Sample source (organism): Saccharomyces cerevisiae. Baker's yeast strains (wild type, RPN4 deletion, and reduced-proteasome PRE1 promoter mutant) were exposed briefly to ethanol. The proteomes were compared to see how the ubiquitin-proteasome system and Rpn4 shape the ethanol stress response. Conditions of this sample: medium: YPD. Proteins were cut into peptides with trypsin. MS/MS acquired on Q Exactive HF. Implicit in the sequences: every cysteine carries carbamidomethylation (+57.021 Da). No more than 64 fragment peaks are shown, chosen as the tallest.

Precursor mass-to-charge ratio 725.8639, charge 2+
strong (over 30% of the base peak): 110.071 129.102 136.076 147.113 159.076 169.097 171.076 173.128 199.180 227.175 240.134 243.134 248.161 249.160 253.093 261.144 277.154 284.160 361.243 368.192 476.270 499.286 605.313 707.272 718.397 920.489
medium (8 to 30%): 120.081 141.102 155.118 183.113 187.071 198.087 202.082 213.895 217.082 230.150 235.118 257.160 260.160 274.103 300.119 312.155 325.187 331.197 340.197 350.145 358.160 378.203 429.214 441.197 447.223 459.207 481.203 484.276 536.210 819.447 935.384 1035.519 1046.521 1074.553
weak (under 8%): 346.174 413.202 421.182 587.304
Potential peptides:
- ISNTDTTLEDLTK | very high, 99%
Mods: none; Molecular formula: C60H103N15O26; Calculated mass: 1449.7199 Da; Precursor error: -4.6 ppm; Matched intensity: 25%; Protein match: eIF-2-alpha kinase activator GCN1 (GCN1, P33892); Protein positions: 364-376; Neutral mass: 1449.713 Da; Residues whose order the peaks leave open: I1-T4
Annotated peaks: 147.113 is y1, 248.161 is y2, 361.243 is y3, 476.270 is y4, 605.313 is y5, 718.397 is y6, 819.447 is y7, 920.489 is y8, 1035.519 is y9, 129.102 is y1-H2O, 230.150 is y2-H2O, 587.304 is y5-H2O, 183.113 is b2-H2O, 173.128 is a2, 358.160 is int. LED, 459.207 is int. TLED